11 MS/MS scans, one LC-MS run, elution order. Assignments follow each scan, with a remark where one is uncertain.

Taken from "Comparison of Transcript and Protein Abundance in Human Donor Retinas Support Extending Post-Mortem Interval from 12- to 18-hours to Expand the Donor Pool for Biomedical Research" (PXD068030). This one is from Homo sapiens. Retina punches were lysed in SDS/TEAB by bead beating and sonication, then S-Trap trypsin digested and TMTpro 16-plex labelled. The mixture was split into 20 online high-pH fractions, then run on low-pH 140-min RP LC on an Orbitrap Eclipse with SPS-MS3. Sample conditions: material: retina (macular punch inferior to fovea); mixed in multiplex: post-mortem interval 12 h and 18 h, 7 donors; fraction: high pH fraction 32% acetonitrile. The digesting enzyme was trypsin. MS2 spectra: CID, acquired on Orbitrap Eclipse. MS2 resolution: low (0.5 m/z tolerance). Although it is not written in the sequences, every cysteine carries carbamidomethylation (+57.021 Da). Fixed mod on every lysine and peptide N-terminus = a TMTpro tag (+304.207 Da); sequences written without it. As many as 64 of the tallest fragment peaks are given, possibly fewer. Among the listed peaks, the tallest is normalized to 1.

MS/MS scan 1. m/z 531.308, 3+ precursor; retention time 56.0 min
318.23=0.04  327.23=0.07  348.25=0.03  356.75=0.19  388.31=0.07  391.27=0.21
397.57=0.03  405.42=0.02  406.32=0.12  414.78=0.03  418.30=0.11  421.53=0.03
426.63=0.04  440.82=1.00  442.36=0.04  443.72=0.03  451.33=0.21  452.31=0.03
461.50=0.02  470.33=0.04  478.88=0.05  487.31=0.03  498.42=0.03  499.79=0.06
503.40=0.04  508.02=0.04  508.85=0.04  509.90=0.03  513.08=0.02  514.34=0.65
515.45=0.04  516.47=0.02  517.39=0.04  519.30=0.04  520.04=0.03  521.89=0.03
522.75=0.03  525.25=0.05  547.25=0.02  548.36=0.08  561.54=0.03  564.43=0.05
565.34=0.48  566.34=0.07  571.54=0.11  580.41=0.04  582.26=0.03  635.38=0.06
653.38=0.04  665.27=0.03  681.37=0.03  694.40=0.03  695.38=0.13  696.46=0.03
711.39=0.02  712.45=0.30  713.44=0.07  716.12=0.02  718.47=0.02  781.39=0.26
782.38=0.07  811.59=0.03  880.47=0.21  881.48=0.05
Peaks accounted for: 451.33 [y1 +K] | 565.34 [y2 +N] | 712.45 [y3 +F] | 356.75 [y3 2+] | 406.32 [y4 2+ +V] | 582.26 [b2 +NY] | 653.38 [b3 +A] | 781.39 [b4 +Q] | 880.47 [b5 +V] | 440.82 [b5 2+] | 514.34 [b6 2+ +F] | 571.54 [b7 2+ +N] | 695.38 [y3-NH3] | 635.38 [b3-H2O] | 391.27 [a1 or b4 2+] | 452.31 [y1 isotope] | 566.34 [y2 isotope] | 696.46 [y3-NH3 isotope] | 713.44 [y3 isotope] | 782.38 [b4 isotope] | 881.48 [b5 isotope]
Suggested sequence: NYAQVFNK - very high
Modifications: only the fixed ones
Monoisotopic mass: 1590.9015 Da

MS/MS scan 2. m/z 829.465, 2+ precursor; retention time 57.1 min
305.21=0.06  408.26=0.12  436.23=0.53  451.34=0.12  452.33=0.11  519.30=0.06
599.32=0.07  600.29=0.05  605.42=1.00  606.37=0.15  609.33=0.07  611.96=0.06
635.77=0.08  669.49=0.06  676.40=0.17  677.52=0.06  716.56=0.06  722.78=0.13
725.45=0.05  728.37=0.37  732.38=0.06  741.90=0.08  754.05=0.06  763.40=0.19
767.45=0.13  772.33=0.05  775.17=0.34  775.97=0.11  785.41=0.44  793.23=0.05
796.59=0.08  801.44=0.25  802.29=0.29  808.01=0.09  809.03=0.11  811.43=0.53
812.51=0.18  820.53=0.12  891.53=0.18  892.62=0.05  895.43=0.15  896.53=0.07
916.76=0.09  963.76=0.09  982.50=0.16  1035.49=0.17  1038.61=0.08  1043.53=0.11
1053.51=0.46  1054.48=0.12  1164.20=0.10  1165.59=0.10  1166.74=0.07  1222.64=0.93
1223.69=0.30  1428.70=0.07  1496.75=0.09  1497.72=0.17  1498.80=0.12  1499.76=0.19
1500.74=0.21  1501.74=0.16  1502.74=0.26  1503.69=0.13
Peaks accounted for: 451.34 [y1 +K] | 605.42 [y3 +PG] | 676.40 [y4 +A] | 763.40 [y5 +S] | 891.53 [y7 +GA] | 1038.61 [y8 +F] | 1222.64 [y10 +PS] | 611.96 [y10 2+] | 436.23 [b1 +M] | 767.45 [b4 +PSF] | 895.43 [b6 +GA] | 982.50 [b7 +S] | 1053.51 [b8 +A] | 1035.49 [b8-H2O] | 408.26 [a1] | 820.53 [p-H2O 2+] | 606.37 [y3 isotope] | 677.52 [y4 isotope] | 892.62 [y7 isotope] | 896.53 [b6 isotope] | 1054.48 [b8 isotope] | 1223.69 [y10 isotope]
Suggested sequence: MPSFGASAPGK - very high
Modifications: only the fixed ones
Monoisotopic mass: 1656.9155 Da

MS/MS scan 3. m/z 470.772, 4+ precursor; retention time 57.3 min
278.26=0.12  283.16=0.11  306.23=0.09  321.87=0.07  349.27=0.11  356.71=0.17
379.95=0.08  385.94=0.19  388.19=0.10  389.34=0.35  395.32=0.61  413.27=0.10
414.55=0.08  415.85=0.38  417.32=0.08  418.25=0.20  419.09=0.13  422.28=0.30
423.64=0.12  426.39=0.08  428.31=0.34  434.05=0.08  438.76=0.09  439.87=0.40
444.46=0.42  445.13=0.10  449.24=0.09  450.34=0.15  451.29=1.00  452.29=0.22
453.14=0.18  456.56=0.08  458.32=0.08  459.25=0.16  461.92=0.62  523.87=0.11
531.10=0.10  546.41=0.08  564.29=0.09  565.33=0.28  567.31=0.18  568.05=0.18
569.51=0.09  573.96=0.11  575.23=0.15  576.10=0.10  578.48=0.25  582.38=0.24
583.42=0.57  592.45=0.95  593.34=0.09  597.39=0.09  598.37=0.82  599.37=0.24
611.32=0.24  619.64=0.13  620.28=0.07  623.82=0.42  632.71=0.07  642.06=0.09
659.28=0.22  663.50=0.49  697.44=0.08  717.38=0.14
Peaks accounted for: 451.29 [y1 +K] | 598.37 [y2 +F] | 697.44 [y3 +V] | 546.41 [y6 2+ +QEH] | 620.28 [y7 2+ +F] | 663.50 [y8 2+ +S] | 418.25 [b1 +L] | 278.26 [b2 2+ +H] | 459.25 [b5 2+ +SFQ] | 523.87 [b6 2+ +E] | 592.45 [b7 2+ +H] | 642.06 [b8 2+ +V] | 428.31 [b8 3+] | 395.32 [b4 2+ or b7 3+] | 452.29 [y1 isotope] | 599.37 [y2 isotope]
Suggested sequence: LHSFQEHVFK - very high
Modifications: only the fixed ones
Monoisotopic mass: 1879.0601 Da

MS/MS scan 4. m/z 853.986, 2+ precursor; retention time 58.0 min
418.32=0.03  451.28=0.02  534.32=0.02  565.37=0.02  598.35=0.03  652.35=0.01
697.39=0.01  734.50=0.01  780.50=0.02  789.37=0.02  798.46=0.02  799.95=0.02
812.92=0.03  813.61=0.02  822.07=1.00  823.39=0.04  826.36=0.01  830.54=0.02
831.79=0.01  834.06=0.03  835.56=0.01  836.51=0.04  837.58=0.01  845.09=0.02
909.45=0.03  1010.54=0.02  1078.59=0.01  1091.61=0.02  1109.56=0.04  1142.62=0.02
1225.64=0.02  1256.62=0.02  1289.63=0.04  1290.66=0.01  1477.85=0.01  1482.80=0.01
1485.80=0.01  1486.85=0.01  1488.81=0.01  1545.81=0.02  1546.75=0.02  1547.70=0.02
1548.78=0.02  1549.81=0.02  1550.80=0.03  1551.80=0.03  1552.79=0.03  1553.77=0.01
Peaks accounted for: 451.28 [y1 +K] | 598.35 [y2 +M(ox)] | 697.39 [y3 +V] | 798.46 [y4 +T] | 1142.62 [y7 +SQE] | 1289.63 [y8 +F] | 418.32 [b1 +L] | 565.37 [b2 +F] | 1010.54 [b6] | 1109.56 [b7 +V] | 1256.62 [b8 +M(ox)] | 1091.61 [b7-H2O] | 845.09 [p-H2O 2+] | 1290.66 [y8 isotope]
Suggested sequence: LFSQETVM(ox)K - high
Modifications: oxidation on M8
Monoisotopic mass: 1705.9570 Da

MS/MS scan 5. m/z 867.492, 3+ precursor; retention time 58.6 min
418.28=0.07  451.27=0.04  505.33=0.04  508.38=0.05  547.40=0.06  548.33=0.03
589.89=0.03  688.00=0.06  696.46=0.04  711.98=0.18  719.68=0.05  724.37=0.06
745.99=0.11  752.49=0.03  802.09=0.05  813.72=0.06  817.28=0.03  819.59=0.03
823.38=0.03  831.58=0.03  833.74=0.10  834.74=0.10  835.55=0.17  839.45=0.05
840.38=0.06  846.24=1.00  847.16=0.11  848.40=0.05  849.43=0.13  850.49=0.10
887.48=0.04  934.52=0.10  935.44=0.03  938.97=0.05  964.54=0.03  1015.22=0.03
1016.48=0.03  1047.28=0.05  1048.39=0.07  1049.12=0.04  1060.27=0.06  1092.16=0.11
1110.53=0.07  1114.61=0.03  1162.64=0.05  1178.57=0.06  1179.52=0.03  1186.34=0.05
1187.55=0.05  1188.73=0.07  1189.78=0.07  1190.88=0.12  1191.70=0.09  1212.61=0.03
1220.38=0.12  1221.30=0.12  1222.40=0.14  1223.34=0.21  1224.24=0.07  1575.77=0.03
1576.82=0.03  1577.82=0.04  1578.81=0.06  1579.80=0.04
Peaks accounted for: 451.27 [y1 +K] | 508.38 [y2 +G] | 724.37 [y4 +SE] | 934.52 [y6 +PL] | 1178.57 [y8 +PM(ox)] | 589.89 [y8 2+] | 964.54 [y12 2+] | 1092.16 [y15 2+ +SPA] | 418.28 [b1 +L] | 505.33 [b2 +S] | 711.98 [b8 2+] | 833.74 [b10 2+ +PM(ox)] | 938.97 [b12 2+ +PL] | 1047.28 [b14 2+ +SE] | 935.44 [y6 isotope] | 1179.52 [y8 isotope]
Suggested sequence: LSPAGEMKPM(ox)PLSEGK - high; else LSPAGEM(ox)KPMPLSEGK - very low
Localization is not certain.
Modifications: oxidation on M10
Monoisotopic mass: 2599.4535 Da

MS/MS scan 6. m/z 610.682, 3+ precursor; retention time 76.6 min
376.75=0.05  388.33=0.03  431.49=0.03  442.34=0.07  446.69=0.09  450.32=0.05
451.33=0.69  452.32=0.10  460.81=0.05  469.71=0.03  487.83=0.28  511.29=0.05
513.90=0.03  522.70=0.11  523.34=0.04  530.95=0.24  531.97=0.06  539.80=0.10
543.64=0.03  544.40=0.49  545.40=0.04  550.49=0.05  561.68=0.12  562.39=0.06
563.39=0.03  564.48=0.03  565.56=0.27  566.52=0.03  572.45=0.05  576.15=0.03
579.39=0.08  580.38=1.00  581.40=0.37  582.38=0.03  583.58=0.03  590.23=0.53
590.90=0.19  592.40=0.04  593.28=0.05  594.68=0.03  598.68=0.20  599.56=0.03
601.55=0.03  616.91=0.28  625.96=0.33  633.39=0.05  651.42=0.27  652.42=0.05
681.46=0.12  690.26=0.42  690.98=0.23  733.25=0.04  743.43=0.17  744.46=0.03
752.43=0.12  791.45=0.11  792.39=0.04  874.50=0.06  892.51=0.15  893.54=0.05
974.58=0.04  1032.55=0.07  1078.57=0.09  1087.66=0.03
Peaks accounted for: 451.33 [y1 +K] | 580.38 [y2 +E] | 651.42 [y3 +A] | 752.43 [y4 +T] | 376.75 [y4 2+] | 469.71 [y5 2+ +W] | 791.45 [b4] | 892.51 [b5 +T] | 446.69 [b5 2+] | 1078.57 [b6 +W] | 539.80 [b6 2+] | 590.23 [b7 2+ +T] | 625.96 [b8 2+ +A] | 690.26 [b9 2+ +E] | 562.39 [y2-H2O] | 874.50 [b5-H2O] | 530.95 [b6-H2O 2+] | 616.91 [b8-H2O 2+] | 681.46 [b9-H2O 2+] | 452.32 [y1 isotope] | 581.40 [y2 isotope] | 652.42 [y3 isotope] | 792.39 [b4 isotope] | 893.54 [b5 isotope]
Suggested sequence: LFPETWTAEK - very high
Modifications: only the fixed ones
Monoisotopic mass: 1829.0220 Da

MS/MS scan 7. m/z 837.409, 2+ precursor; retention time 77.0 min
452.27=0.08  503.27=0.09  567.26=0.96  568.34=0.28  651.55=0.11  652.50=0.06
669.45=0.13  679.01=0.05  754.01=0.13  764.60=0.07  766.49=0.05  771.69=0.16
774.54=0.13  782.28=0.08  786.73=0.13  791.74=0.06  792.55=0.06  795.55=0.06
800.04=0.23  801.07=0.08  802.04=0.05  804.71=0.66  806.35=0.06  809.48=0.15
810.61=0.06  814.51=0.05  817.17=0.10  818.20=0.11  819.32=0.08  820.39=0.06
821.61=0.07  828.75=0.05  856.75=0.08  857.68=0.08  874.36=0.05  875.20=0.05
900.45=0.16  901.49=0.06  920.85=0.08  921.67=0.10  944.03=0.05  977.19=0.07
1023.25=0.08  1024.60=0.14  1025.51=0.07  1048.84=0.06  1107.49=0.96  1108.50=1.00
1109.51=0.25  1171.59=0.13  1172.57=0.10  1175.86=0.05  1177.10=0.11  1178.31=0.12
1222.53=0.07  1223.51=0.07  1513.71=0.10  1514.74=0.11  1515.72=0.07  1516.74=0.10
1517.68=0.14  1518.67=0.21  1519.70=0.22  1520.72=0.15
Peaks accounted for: 503.27 [y4] | 1107.49 [y9] | 1222.53 [y10 +D] | 452.27 [b1 +F] | 567.26 [b2 +D] | 1024.60 [b6] | 1171.59 [b7 +F] | 568.34 [b2 isotope] | 1025.51 [b6 isotope] | 1172.57 [b7 isotope] | 1223.51 [y10 isotope]
Suggested sequence: FDPSCLFPACR - high
Modifications: only the fixed ones
Monoisotopic mass: 1672.8026 Da

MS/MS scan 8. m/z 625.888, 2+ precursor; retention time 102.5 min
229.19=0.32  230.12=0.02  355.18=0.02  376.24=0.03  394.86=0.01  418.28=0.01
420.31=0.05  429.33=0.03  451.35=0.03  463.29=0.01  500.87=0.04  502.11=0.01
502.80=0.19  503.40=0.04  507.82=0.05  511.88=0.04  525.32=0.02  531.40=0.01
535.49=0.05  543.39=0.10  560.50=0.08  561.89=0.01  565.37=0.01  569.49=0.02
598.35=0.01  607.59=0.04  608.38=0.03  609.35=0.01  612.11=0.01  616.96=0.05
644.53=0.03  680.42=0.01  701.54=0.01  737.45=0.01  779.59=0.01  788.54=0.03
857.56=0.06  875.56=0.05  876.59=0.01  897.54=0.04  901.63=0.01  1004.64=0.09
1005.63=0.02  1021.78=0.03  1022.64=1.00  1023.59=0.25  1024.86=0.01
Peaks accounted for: 229.19 [y2 +PL] | 376.24 [y3 +F] | 644.53 [b3 +ILI] | 701.54 [b4 +G] | 788.54 [b5 +S] | 875.56 [b6 +S] | 1022.64 [b7 +F] | 857.56 [b6-H2O] | 1004.64 [b7-H2O] | 503.40 [a2] | 616.96 [p-H2O 2+] | 876.59 [b6 isotope] | 1005.63 [b7-H2O isotope] | 1023.59 [b7 isotope]
Suggested sequence: ILIGSSFPL - very high
Modifications: only the fixed ones
Monoisotopic mass: 1249.7607 Da

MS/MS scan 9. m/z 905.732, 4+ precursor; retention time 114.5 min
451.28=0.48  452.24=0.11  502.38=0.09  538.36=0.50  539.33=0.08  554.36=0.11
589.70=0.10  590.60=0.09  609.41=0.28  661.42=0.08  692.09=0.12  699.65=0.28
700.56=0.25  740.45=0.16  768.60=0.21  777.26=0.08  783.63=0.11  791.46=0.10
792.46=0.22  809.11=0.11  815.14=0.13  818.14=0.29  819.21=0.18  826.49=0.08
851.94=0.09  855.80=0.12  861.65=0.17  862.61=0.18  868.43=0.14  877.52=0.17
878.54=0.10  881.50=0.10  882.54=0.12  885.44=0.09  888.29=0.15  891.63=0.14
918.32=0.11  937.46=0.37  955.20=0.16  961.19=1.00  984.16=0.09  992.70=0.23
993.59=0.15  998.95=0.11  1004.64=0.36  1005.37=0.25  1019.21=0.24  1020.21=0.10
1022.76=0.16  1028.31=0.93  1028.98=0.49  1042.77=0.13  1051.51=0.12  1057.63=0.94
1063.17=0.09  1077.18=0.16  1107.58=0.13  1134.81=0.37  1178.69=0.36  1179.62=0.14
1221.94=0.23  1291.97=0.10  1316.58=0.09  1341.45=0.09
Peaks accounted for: 451.28 [y1 +K] | 538.36 [y2 +S] | 609.41 [y3 +A] | 740.45 [y4 +M] | 868.43 [y6 +GA] | 783.63 [y13 2+] | 862.61 [y15 2+ +SA] | 1221.94 [y21 2+] | 937.46 [b6] | 1107.58 [b8 +GL] | 1178.69 [b9 +A] | 992.70 [b16 2+] | 1028.31 [b17 2+ +A] | 1134.81 [b19 2+ +NV] | 1341.45 [b23 2+] | 1019.21 [b17-H2O 2+] | 452.24 [y1 isotope] | 539.33 [y2 isotope] | 1179.62 [b9 isotope]
Suggested sequence: VSM(ox)ELGGLAPFIVFDSANVDQAVAGAMASK - high
Modifications: oxidation on M3
Monoisotopic mass: 3618.8923 Da

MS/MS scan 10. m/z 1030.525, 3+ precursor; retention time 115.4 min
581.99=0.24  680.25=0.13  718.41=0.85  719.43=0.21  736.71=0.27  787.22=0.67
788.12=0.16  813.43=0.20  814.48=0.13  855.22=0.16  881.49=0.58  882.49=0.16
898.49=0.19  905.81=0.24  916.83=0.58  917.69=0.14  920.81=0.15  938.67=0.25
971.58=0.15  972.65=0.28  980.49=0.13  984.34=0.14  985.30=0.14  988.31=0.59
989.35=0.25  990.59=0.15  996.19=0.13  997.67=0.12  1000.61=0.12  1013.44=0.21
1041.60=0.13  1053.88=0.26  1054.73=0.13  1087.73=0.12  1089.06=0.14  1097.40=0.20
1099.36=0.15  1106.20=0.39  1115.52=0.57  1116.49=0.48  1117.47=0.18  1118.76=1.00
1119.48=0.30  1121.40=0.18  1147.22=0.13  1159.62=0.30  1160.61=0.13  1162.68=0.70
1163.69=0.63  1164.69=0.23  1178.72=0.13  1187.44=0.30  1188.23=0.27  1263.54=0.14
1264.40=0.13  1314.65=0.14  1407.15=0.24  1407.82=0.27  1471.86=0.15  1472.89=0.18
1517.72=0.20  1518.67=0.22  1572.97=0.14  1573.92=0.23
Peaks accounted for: 1115.52 [y11] | 1517.72 [y15] | 1162.68 [b8] | 1471.86 [b11 +PVL] | 1572.97 [b12 +T] | 787.22 [b12 2+] | 988.31 [b16 2+] | 1097.40 [y11-H2O] | 1116.49 [y11 isotope] | 1163.69 [b8 isotope] | 1518.67 [y15 isotope]
Suggested sequence: VSSWGDLLPVLTPSAFPPSTAQDPSES - low

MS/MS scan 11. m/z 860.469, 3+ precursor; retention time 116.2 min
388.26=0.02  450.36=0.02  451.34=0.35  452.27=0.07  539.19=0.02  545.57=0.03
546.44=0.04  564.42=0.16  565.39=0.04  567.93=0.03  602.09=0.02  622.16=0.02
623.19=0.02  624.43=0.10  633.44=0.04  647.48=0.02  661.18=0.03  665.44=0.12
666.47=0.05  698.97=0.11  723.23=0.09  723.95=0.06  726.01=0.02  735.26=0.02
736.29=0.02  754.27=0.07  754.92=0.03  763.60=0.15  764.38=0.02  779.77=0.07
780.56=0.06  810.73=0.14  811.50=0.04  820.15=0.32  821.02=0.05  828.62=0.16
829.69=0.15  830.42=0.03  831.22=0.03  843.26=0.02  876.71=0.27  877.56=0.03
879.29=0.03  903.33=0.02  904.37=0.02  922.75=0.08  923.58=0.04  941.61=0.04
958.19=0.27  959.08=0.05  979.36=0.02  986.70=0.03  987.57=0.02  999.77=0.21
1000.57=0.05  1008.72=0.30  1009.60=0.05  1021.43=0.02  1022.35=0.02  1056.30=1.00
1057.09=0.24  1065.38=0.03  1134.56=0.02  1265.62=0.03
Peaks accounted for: 451.34 [y1 +K] | 564.42 [y2 +L] | 665.44 [y3 +T] | 828.62 [y4 +Y] | 941.61 [y5 +L] | 1265.62 [b9] | 633.44 [b9 2+] | 698.97 [b10 2+ +M] | 763.60 [b11 2+ +E] | 820.15 [b12 2+ +I] | 876.71 [b13 2+ +L] | 958.19 [b14 2+ +Y] | 1008.72 [b15 2+ +T] | 546.44 [y2-H2O] | 624.43 [b9-H2O 2+] | 999.77 [b15-H2O 2+] | 1056.30 [b16-H2O 2+] | 452.27 [y1 isotope] | 565.39 [y2 isotope] | 666.47 [y3 isotope]
Suggested sequence: DNPAEYASLMEILYTLK - very high
Modifications: only the fixed ones
Monoisotopic mass: 2578.3850 Da